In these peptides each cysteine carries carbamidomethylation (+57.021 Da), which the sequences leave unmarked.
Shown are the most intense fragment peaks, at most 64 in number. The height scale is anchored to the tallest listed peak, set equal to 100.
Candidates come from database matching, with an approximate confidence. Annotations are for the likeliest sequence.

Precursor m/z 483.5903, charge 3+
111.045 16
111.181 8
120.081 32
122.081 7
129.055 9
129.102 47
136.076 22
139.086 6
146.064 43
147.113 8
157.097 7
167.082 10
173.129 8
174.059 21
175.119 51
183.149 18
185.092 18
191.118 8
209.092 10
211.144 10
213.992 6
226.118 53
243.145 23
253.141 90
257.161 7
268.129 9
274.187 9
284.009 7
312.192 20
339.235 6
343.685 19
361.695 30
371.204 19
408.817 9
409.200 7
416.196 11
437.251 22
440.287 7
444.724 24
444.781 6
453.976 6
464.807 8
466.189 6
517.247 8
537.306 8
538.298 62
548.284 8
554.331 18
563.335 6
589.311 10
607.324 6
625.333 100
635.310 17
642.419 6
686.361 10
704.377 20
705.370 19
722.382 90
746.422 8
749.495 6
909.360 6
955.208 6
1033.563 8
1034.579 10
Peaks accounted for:
* 175.12 = y1
* 274.19 = y2
* 437.25 = y3
* 538.30 = y4
* 625.33 = y5
* 722.38 = y6
* 361.70 = y6²⁺
* 1033.56 = y9
* 174.06 = b1
* 416.20 = b3
* 257.16 = y2-NH3
* 607.32 = y5-H2O
* 704.38 = y6-H2O
* 146.06 = a1
* 157.10 = internal PS-CO
* 167.08 = internal PS-H2O
* 183.15 = internal PI-CO
* 185.09 = internal PS
* 211.14 = internal PI
* 243.15 = internal NK
* 312.19 = internal PIT
* 440.29 = internal KPIT
* 136.08 = immonium Y
Proposed sequence: (+42.01)-MNKPITPSTYVR
Chance of being right: 99%
Modifications: acetylation on the N-terminus
Calculated mass: 1447.7493 Da
Intensity explained: 51%
Bond coverage: 8 of 11
Protein match: Interleukin-1 receptor-associated kinase 4 (IRAK4, Q9NWZ3)
Species: Homo sapiens
Observed mass: 1447.749 Da
Residues the ladder does not order: N2-K3, P4-T6

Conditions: The sample was taken from Homo sapiens. Digestion protease: trypsin. Precursor fragmentation: HCD.